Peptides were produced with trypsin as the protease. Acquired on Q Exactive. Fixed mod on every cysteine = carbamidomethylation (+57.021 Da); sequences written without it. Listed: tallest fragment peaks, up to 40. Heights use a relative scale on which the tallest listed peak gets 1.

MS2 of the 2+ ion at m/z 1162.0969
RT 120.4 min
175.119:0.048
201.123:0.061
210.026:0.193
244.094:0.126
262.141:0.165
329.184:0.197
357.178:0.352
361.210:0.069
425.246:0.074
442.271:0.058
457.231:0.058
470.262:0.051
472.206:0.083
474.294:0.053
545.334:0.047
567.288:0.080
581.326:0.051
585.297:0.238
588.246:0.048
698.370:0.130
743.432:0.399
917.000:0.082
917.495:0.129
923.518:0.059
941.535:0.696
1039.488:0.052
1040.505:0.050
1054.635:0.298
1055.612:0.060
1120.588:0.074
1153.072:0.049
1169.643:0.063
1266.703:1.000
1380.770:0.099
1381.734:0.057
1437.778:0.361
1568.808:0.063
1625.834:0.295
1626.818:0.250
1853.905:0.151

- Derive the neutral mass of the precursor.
  Taking the proton mass 1.00728 off the m/z and then multiplying by 2 gives 2322.179 Da.

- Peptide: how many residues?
  A total of 23 residues.

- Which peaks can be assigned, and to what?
  262.14 y2 +DK; 361.21 y3 +V; 474.29 y4 +I; 545.33 y5 +A; 743.43 y7 +PT; 941.54 y9 +PT; 1054.64 y10 +L; 1169.64 y11 +D; 1266.70 y12 +P; 1437.78 y14 +GN; 1568.81 y15 +M; 1625.83 y16 +G; 244.09 b3 +GAD; 357.18 b4 +I; 470.26 b5 +I; 585.30 b6 +D; 698.37 b7 +L; 923.52 y9-H2O; 567.29 b6-H2O; 1039.49 b11-H2O; 329.18 a4; 442.27 a5; 457.23 internal-DIID

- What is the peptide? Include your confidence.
  GADIIDLGMGNPDLPTPTAIVDK (99%)

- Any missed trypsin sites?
  No site was missed.

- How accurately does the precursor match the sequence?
  Compared with the calculated m/z (1162.0961), the error amounts to +0.7 ppm.

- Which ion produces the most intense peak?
  Identity of m/z 1266.703: y12 - the last 12 residues (PDLPTPTAIVDK), charge 1+.

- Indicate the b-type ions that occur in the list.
  b3, b4, b5, b6 and b7.